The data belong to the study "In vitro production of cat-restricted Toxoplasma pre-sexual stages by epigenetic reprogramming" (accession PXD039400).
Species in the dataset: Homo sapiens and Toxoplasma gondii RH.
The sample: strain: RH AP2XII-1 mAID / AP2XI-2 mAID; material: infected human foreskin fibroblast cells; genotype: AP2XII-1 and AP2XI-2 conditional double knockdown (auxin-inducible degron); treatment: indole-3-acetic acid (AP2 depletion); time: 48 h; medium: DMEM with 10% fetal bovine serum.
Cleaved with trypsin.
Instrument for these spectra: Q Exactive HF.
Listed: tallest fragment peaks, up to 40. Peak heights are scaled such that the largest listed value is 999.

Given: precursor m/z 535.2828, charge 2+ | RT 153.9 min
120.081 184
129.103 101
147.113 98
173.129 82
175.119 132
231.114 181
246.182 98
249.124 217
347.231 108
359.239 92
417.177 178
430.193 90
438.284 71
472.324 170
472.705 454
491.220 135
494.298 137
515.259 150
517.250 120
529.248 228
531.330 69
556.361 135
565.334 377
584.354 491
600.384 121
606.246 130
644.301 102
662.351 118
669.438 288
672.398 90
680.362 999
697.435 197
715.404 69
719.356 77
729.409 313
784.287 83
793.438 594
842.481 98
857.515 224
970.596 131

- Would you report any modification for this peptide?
  Nope.

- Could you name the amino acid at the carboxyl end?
  Lysine (K)

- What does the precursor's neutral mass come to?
  1068.551 Da, found by subtracting 1.00728 from the m/z and multiplying the difference by 2.

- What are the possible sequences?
  EFLDAFTVK [confident]

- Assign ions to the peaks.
  m/z 120.081: imm(F)
m/z 129.103: y1-H2O
m/z 147.113: y1
m/z 246.182: y2
m/z 249.124: a2
m/z 347.231: y3
m/z 494.298: y4
m/z 565.334: y5
m/z 662.351: y6-H2O
m/z 680.362: y6

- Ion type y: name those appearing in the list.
  y1, y2, y3, y4, y5 and y6.

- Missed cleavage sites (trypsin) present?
  No site was missed.